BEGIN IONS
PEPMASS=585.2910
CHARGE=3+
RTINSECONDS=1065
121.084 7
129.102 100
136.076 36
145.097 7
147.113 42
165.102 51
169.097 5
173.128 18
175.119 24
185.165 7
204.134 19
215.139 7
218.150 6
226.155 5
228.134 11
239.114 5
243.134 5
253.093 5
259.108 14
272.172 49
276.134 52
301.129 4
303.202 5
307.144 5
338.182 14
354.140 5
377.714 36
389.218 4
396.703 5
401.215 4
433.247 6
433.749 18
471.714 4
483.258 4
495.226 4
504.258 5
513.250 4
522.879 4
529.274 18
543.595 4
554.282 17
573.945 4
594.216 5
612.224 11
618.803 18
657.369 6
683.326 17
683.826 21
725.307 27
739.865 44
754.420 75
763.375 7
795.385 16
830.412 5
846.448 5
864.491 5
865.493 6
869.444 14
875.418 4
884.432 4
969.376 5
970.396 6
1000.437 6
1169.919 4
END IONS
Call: FQLEETHDPKQEPR (0.99)
Molecular formula: C76H116N22O26
Monoisotopic mass: 1752.8431 Da
Precursor error: +4.6 ppm
Cleavages seen: 11 of 13
Observed mass: 1752.851 Da
Order not shown by the fragments: F1-Q2, T6-H7
Assigned peaks: {"y6": 754.42, "b2": 276.13, "y2": 272.17, "y12(2+)": 739.87, "y6(2+)": 377.71, "y1": 175.12, "y11(2+)+i": 683.83, "y10(2+)": 618.80, "y4": 529.27, "y9(2+)": 554.28, "y11(2+)": 683.33, "y13-NH3(2+)": 795.39, "y7": 869.44, "b2-NH3": 259.11, "int LE-CO": 215.14, "y5": 657.37, "b8": 1000.44, "int PK": 226.16, "int TH": 239.11, "int HD": 253.09, "int LE": 243.13, "int THD": 354.14, "int PKQE": 483.26, "b3": 389.22, "y3": 401.22}

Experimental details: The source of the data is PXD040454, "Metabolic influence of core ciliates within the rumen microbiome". Species sampled: Capra hircus. The sample: material: rumen fluid. Protease for the digest: trypsin. MS/MS acquired on Q Exactive HF.